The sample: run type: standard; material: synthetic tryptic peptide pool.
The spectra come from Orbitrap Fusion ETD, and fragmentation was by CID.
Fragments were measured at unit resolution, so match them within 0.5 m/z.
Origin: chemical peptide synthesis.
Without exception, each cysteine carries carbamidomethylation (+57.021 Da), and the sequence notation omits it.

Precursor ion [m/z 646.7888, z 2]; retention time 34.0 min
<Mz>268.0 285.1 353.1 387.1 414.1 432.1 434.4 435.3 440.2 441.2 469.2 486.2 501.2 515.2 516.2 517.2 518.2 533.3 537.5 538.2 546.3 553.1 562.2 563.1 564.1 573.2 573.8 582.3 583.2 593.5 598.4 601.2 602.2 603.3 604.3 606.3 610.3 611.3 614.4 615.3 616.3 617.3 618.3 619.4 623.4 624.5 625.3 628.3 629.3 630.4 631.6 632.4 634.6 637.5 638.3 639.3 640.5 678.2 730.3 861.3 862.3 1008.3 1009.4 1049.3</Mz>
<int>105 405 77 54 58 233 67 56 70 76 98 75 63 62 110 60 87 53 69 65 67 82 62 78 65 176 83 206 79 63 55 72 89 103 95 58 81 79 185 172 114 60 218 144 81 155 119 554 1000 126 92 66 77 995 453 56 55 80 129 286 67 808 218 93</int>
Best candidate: FHFMDEQNPK
ID confidence: near certain, 99%
Other contenders: -
Mods: none
Elemental formula: C58H81N15O17S
Neutral mass: 1291.563 Da
Assignments: 486.2 = y4, 730.3 = y6 +DE, 861.3 = y7 +M, 1008.3 = y8 +F, 573.2 = y9^2+ +H, 285.1 = b2 +FH, 432.1 = b3 +F, 563.1 = b4 +M, 678.2 = b5 +D, 1049.3 = b8 +EQN, 469.2 = y4-NH3, 414.1 = b3-H2O, 637.5 = p-H2O^2+, 862.3 = y7 isotope, 1009.4 = y8 isotope